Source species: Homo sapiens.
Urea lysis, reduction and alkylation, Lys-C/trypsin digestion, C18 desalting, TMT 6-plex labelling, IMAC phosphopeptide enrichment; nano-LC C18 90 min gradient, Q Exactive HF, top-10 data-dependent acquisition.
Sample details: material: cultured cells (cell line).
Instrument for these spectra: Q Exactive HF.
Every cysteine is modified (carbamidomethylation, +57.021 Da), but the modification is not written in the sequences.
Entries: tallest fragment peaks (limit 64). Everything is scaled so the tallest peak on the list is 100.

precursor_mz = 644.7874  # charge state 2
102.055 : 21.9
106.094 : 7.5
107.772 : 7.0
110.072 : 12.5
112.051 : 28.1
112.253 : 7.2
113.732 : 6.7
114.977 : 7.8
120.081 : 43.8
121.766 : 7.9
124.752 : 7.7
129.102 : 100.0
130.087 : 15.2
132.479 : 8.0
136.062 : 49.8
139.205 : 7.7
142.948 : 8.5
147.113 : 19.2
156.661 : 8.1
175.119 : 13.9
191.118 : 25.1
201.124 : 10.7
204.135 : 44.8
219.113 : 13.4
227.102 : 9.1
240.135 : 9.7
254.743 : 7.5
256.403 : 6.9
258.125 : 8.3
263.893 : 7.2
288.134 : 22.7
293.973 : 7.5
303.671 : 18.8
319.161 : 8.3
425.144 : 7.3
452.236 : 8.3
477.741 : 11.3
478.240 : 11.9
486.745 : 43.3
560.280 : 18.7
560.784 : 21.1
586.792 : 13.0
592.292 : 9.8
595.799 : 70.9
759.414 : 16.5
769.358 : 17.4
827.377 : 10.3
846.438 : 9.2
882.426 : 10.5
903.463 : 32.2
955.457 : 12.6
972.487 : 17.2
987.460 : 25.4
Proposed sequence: AFS(ph)GSGNRLDGK - 99%
Formula: C50H82N17O21P; Protein's organism: Homo sapiens; Neutral mass: 1287.560 Da
Interpreted peaks:
ion	m/z
Imm-F	120.081
y1-H2O	129.102
y1-NH3	130.087
y1	147.113
a2	191.118
y2	204.135
b2	219.113
b3-H3PO4	288.134
y3	319.161
y9²⁺	452.236
y10-H3PO4²⁺	486.745
y11-H3PO4²⁺	560.280
y11-H3PO4²⁺ isotope	560.784
prec-H3PO4²⁺	595.799
y7	759.414
y8	846.438
y9	903.463
y10-H3PO4	972.487
b10-H3PO4	987.460